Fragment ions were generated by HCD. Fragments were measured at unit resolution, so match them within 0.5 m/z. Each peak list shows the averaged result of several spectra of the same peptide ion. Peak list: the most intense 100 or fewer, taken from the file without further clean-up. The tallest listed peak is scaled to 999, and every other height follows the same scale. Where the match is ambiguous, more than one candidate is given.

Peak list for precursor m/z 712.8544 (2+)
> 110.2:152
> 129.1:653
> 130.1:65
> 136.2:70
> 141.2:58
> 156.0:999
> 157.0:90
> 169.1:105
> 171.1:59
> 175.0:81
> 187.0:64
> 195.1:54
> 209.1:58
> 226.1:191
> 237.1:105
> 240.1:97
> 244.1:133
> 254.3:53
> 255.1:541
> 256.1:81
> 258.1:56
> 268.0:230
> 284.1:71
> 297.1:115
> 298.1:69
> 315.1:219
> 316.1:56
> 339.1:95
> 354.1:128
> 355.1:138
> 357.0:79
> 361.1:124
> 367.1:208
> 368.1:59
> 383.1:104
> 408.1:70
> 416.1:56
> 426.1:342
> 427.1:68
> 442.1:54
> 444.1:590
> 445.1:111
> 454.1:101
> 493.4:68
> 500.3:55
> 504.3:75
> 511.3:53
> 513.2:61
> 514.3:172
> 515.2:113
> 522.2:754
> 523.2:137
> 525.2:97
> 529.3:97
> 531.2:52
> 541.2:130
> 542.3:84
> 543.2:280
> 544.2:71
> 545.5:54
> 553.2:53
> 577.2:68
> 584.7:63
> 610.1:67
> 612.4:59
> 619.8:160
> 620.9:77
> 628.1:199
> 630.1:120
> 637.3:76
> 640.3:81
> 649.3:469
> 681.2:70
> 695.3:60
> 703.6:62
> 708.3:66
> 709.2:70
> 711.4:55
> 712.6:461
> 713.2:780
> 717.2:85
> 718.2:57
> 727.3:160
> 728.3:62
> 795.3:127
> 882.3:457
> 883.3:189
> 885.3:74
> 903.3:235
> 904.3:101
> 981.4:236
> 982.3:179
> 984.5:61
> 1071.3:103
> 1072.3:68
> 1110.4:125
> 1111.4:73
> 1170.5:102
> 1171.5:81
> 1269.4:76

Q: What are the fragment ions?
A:
- y1, 156.0
- y2, 255.1
- y3, 354.1
- y5, 522.2
- y6, 637.3
- y7, 708.3
- y8, 795.3
- y9, 882.3
- y10, 981.4
- y11, 1110.4
- y12++, 619.8
- b2, 187.0
- b3, 315.1
- b4, 444.1
- b5, 543.2
- b6, 630.1
- b7, 717.2
- b9, 903.3
- b11, 1071.3
- b12, 1170.5
- b13, 1269.4
- y2-H2O, 237.1
- y4-NH3, 408.1
- y5-H2O, 504.3
- b2-H2O, 169.1
- b3-H2O, 297.1
- b4-H2O, 426.1
- b5-H2O, 525.2
- b6-H2O, 612.4
- b9-H2O, 885.3
- a4, 416.1
- b4 isotope, 445.1
- y5 isotope, 523.2
- b5 isotope, 544.2
- y9 isotope, 883.3
- b9 isotope, 904.3
- b11 isotope, 1072.3
- y11 isotope, 1111.4
- b12 isotope, 1171.5

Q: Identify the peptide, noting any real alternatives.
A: ADKEVSSADPAVVH (0.99)

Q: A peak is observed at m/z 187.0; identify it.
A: m/z 187.0 represents b2, namely the first 2 residues (AD), charge 1+.

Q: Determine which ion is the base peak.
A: Peak at m/z 156.0, assigned y1: the last residue (H), charge 1+.

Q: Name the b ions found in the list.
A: b2, b3, b4, b5, b6, b7, b9, b11, b12 and b13.